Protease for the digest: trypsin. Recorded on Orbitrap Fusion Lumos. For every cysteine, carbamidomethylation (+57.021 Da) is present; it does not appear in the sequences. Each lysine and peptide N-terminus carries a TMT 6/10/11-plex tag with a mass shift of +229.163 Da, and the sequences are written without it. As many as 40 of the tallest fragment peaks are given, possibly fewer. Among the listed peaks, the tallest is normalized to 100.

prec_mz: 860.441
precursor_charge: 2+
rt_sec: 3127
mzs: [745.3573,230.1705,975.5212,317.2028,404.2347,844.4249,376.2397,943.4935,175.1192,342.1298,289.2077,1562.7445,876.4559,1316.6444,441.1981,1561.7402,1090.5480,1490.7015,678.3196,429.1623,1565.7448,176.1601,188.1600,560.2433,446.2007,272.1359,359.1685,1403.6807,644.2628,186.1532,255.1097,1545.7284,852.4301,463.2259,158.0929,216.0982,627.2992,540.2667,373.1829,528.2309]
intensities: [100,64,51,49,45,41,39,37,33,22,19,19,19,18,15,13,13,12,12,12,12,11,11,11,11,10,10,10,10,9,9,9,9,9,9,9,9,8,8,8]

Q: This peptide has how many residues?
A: 14 residues long.

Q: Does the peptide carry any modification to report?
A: No modification to report.

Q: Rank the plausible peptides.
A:
1. SSPEDVVVTNSSNR (0.99)

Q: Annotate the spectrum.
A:
- b5, 745.3573
- tag ion, 230.1705
- y9, 975.5212
- b1, 317.2028
- b2, 404.2347
- b6, 844.4249
- a2, 376.2397
- b7, 943.4935
- y1, 175.1192
- internal PED, 342.1298
- a1, 289.2077
- y8, 876.4559
- y12, 1316.6444
- internal PEDV, 441.1981
- y10, 1090.5480
- y6, 678.3196
- internal SPED, 429.1623
- y5-NH3, 560.2433
- y4-NH3, 446.2007
- y2-NH3, 272.1359
- y3-NH3, 359.1685
- y13, 1403.6807
- y4, 463.2259
- y1-NH3, 158.0929
- internal TN, 216.0982
- internal PEDVV, 540.2667